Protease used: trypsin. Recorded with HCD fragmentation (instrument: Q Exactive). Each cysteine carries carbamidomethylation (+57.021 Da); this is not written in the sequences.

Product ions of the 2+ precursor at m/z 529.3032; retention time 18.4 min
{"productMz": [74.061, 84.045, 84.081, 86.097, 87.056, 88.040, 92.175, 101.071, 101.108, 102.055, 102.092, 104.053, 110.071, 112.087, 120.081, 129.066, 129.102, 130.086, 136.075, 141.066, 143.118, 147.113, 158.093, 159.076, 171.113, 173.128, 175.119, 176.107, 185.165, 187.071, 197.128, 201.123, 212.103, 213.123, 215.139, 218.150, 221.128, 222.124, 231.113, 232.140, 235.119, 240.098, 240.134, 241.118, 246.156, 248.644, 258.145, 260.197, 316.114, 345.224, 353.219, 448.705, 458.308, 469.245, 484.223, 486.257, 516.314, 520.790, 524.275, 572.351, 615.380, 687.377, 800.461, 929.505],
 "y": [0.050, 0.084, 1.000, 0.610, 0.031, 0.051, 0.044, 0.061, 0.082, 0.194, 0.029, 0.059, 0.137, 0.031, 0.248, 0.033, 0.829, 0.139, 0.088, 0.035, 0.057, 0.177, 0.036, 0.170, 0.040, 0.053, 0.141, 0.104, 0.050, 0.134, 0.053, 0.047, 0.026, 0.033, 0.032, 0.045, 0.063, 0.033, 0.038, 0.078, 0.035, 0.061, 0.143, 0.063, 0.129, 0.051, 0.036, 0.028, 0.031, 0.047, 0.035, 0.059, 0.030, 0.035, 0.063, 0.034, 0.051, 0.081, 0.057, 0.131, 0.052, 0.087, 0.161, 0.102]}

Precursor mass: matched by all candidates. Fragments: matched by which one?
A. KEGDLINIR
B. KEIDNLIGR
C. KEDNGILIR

Selected: B, KEIDNLIGR. Matching the b and y ions to the spectrum gives 4 for A, 10 for B and 4 for C.

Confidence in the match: very strong
Assigned peaks: 84.045 [imm(E-18)], 84.081 [imm(K-17)], 86.097 [imm(L/I)], 87.056 [imm(N)], 88.040 [imm(D)], 101.108 [a1], 102.055 [imm(E)], 112.087 [imm(R-17)], 158.093 [y1-17], 175.119 [y1], 232.140 [y2], 235.119 [b4-17^2], 240.134 [b2-18], 241.118 [b2-17], 258.145 [b2], 345.224 [y3], 353.219 [b3-18], 458.308 [y4], 486.257 [b4], 520.790 [parent-17^2], 572.351 [y5], 687.377 [y6], 800.461 [y7], 929.505 [y8]